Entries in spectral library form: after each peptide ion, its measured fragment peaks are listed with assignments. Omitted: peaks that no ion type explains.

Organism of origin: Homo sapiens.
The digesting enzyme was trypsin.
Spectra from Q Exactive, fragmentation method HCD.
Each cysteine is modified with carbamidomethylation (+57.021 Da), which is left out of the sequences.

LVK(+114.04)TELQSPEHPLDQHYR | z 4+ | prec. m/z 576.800
101.072	35	immonium Q
102.056	13	immonium E
110.072	81	immonium H
136.076	58	immonium Y
175.119	39	y1
185.165	100	a2
213.160	44	b2
231.098	14	internal-TE
242.150	31	internal-LQ
267.109	16	internal-EH
293.639	16	y4-17(2+)
338.182	14	y2
364.163	16	internal-PEH
464.736	35	y7(2+)
473.238	16	internal-K(+114.04)TE
524.261	17	y8-18(2+)
533.267	35	y8(2+)
603.303	28	y4
646.315	34	y10(2+)
689.831	39	y11(2+)
718.328	16	y5
745.350	26	y12-17(2+)
928.466	77	y7
How sure: near certain, 99%

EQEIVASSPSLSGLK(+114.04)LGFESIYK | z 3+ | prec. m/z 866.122
102.056	13	a1
120.081	13	immonium F
129.103	8	y1-18
130.087	7	y1-17
136.076	9	immonium Y
143.118	7	internal-VA-28
147.077	13	y2-17(2+)
147.113	11	y1
167.082	7	internal-SP-18
171.113	8	internal-VA
185.093	9	internal-SP
213.160	6	internal-IV
215.139	11	internal-EI-28
240.098	100	b2-18
241.082	16	b2-17
243.134	11	internal-EI
258.109	29	b2
310.177	26	y2
369.141	95	b3-18
387.152	29	b3
482.226	31	b4-18
510.294	14	y4
581.295	9	b5-18
639.338	6	y5
843.427	26	y7
876.983	26	y15(2+)
956.512	20	y8
1198.651	13	y9
1368.758	12	y11
1455.788	16	y12
How sure: near certain, 99%

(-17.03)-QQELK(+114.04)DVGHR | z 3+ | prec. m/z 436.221
102.056	26	immonium E
110.072	33	immonium H
175.119	58	y1
212.103	23	a2
234.638	18	y4(2+)
240.098	60	b2
312.179	16	y2
341.146	21	a3
352.115	15	b3-17
369.141	38	b3
369.200	100	y3
468.269	39	y4
583.296	42	y5
How sure: near certain, 99%